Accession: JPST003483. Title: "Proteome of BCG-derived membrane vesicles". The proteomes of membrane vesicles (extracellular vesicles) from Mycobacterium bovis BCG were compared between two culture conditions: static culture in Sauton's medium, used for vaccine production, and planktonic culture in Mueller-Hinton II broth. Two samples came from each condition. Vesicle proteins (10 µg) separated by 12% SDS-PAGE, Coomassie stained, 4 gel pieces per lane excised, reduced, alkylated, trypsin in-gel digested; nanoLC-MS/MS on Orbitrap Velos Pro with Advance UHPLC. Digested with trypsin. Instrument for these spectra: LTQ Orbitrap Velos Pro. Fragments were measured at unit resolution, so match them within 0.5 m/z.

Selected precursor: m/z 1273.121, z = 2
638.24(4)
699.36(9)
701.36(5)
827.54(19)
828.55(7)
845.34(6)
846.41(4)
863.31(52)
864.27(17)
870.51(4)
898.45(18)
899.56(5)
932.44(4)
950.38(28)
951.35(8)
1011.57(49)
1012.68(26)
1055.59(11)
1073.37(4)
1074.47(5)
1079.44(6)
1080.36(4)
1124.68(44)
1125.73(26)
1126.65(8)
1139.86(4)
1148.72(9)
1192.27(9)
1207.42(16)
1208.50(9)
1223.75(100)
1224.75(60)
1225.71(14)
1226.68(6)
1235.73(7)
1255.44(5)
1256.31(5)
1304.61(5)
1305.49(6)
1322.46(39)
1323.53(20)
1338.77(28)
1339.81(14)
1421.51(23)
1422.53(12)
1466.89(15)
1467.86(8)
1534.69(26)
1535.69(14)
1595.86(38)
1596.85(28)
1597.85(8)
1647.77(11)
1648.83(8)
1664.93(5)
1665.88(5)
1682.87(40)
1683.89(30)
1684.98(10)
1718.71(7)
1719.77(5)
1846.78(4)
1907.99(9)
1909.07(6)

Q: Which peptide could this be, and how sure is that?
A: RITGSALQALLVDQESPQSDGESSG, 99%

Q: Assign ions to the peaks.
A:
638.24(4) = y7
699.36(9) = b7
701.36(5) = ?
827.54(19) = b8
828.55(7) = b8 13C
845.34(6) = y9-H2O
846.41(4) = ?
863.31(52) = y9
864.27(17) = y9 13C
870.51(4) = a9
898.45(18) = b9
899.56(5) = b9 13C
932.44(4) = y10-H2O
950.38(28) = y10
951.35(8) = y10 13C
1011.57(49) = b10
1012.68(26) = b10 13C
1055.59(11) = b20++
1073.37(4) = ?
1074.47(5) = ?
1079.44(6) = y11
1080.36(4) = y11 13C
1124.68(44) = b11
1125.73(26) = b11 13C
1126.65(8) = ?
1139.86(4) = ?
1148.72(9) = b22++
1192.27(9) = b23++
1207.42(16) = y12
1208.50(9) = y12 13C
1223.75(100) = b12
1224.75(60) = b12 13C
1225.71(14) = ?
1226.68(6) = ?
1235.73(7) = b24++
1255.44(5) = ?
1256.31(5) = ?
1304.61(5) = y13-H2O
1305.49(6) = y13-NH3
1322.46(39) = y13
1323.53(20) = y13 13C
1338.77(28) = b13
1339.81(14) = b13 13C
1421.51(23) = y14
1422.53(12) = y14 13C
1466.89(15) = b14
1467.86(8) = b14 13C
1534.69(26) = y15
1535.69(14) = y15 13C
1595.86(38) = b15
1596.85(28) = b15 13C
1597.85(8) = ?
1647.77(11) = y16
1648.83(8) = y16 13C
1664.93(5) = b16-H2O
1665.88(5) = ?
1682.87(40) = b16
1683.89(30) = b16 13C
1684.98(10) = ?
1718.71(7) = y17
1719.77(5) = y17 13C
1846.78(4) = y18
1907.99(9) = b18
1909.07(6) = b18 13C

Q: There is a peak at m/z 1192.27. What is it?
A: That peak, m/z 1192.27, is b23++: the first 23 residues (RITGSALQALLVDQESPQSDGES), charge 2+.

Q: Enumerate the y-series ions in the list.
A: y7, y9, y10, y11, y12, y13, y14, y15, y16, y17 and y18.

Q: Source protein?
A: Proteasome subunit alpha (prcA, P9WHU1), residues 224 to 248.